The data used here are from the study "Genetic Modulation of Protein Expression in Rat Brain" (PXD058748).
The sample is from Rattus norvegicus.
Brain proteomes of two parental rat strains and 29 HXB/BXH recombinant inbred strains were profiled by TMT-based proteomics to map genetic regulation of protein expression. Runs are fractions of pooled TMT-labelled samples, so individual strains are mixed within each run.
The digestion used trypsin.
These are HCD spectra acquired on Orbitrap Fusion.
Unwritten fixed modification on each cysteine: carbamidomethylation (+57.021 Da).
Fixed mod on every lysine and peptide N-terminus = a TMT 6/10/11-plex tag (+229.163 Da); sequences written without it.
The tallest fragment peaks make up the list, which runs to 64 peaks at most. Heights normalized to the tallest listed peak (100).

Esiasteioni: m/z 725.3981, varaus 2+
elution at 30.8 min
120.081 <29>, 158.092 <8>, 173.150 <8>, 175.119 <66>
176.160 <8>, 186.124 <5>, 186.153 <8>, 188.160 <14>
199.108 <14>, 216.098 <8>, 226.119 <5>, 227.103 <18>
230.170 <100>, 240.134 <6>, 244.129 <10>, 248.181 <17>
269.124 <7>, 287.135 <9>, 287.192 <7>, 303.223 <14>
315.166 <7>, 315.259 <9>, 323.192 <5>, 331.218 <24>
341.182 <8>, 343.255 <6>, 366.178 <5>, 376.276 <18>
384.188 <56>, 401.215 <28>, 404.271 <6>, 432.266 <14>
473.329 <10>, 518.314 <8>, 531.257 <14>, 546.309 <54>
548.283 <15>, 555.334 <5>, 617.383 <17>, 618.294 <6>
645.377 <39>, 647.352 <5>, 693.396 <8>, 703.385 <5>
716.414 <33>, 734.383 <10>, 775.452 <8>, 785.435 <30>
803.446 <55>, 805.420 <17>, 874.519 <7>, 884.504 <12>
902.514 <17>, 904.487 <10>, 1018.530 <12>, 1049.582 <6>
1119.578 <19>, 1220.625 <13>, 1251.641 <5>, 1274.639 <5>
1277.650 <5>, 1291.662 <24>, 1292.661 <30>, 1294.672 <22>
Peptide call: TTNVASVFPER (99%)
Calculated mass: 1448.7826 Da | Precursor error: -0.7 ppm | Backbone bonds with an ion: 9 of 10 | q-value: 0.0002 | Protein match: Glycerophosphodiester phosphodiesterase domain containing 2 (Gdpd2, A0ABK0LW95) | Protein's organism: Rattus norvegicus | Observed mass: 1448.782 Da | Stretches of unproven order: P9-E10
Labelled peaks:
| m/z | ion |
|---|---|
| 120.08 | immonium F |
| 158.09 | y1-NH3 |
| 175.12 | y1 |
| 199.11 | int. PE-CO |
| 216.10 | int. TN |
| 227.10 | int. PE |
| 230.17 | tag ion |
| 287.14 | y2-NH3 |
| 303.22 | a1 |
| 315.17 | int. TNV |
| 331.22 | b1 |
| 384.19 | y3-NH3 |
| 401.22 | y3 |
| 404.27 | a2 |
| 432.27 | b2 |
| 518.31 | a3 |
| 531.26 | y4-NH3 |
| 546.31 | b3 |
| 548.28 | y4 |
| 617.38 | a4 |
| 645.38 | b4 |
| 647.35 | y5 |
| 716.41 | b5 |
| 734.38 | y6 |
| 775.45 | a6 |
| 785.44 | b6-H2O |
| 803.45 | b6 |
| 805.42 | y7 |
| 874.52 | a7 |
| 884.50 | b7-H2O |
| 902.51 | b7 |
| 904.49 | y8 |
| 1018.53 | y9 |
| 1049.58 | b8 |
| 1119.58 | y10 |